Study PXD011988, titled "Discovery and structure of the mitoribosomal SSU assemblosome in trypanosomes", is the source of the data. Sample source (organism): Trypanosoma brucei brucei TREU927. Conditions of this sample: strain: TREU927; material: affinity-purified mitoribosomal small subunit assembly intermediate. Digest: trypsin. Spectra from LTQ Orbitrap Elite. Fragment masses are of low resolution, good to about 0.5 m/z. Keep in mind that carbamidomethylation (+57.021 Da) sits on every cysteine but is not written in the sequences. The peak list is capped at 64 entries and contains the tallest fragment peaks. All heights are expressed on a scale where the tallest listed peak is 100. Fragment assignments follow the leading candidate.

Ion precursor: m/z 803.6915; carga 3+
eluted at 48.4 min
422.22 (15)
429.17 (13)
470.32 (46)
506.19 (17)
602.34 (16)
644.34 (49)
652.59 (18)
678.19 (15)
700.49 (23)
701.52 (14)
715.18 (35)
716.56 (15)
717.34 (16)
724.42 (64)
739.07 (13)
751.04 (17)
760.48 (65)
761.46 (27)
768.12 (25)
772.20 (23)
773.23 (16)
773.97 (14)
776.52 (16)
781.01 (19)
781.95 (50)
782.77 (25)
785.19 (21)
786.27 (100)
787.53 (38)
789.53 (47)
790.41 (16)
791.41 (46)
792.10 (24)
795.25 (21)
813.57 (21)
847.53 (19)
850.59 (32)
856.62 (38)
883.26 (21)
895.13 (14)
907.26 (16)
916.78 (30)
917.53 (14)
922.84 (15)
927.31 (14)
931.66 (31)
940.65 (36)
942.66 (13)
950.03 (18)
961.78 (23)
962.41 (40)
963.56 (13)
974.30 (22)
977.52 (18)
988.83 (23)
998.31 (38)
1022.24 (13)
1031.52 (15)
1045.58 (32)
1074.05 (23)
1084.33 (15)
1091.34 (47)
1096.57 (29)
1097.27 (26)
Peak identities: 470.32 [y4], 644.34 [y6], 715.18 [y7], 1031.52 [y10], 652.59 [y13^2], 724.42 [y15^2], 856.62 [y17^2], 940.65 [y19^2], 998.31 [y20^2], 1091.34 [y21^2], 962.41 [b8], 963.56 [b8 13C]
Possible peptides: {"DLWDPATYGSSNANSN(deam)ASSPPTR": 0.75, "DLWDPATYGSSNAN(deam)SNASSPPTR": 0.15}
The doubt is over which residue is modified.
Precursor neutral mass: 2408.053 Da